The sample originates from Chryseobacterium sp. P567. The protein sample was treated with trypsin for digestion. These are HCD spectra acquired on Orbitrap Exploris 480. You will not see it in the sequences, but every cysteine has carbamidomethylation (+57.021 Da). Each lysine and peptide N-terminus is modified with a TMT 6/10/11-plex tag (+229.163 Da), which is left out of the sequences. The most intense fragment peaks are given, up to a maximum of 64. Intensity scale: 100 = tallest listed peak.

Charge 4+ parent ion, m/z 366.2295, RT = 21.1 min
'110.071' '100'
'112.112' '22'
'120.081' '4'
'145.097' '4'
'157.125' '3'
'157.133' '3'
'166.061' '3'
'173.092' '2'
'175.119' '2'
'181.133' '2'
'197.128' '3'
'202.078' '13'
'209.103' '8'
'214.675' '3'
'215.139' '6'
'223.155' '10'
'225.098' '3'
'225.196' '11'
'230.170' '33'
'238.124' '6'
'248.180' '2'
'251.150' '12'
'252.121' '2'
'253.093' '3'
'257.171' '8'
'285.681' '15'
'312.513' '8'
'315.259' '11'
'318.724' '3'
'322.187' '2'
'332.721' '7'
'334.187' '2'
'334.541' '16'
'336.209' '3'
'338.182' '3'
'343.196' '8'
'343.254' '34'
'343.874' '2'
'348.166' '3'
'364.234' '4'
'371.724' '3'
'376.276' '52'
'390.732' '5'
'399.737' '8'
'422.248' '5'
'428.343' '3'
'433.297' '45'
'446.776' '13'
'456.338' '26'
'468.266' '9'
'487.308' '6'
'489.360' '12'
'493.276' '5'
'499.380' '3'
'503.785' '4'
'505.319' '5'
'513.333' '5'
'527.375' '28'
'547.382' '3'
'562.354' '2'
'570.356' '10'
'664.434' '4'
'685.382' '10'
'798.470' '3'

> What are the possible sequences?
IIAHIDHGK (prob. 0.99)

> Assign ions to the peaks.
y1 (376.276) | y2 (433.297) | y3 (570.356) | y3^2 (285.681) | y4 (685.382) | y4^2 (343.196) | y5 (798.470) | y5^2 (399.737) | y6^2 (468.266) | y6^3 (312.513) | y7^2 (503.785) | b1 (343.254) | b2 (456.338) | b3 (527.375) | b4 (664.434) | b4^2 (332.721) | b6^2 (446.776) | b7^3 (343.874) | y4-H2O^2 (334.187) | y5-H2O^2 (390.732) | a1 (315.259) | a2 (428.343) | a3 (499.380) | AH internal (209.103) | HI-CO internal (223.155) | DH-CO internal (225.098) | HI internal (251.150) | DH internal (253.093) | IAH internal (322.187) | imm H (110.071) | whole tag (230.170)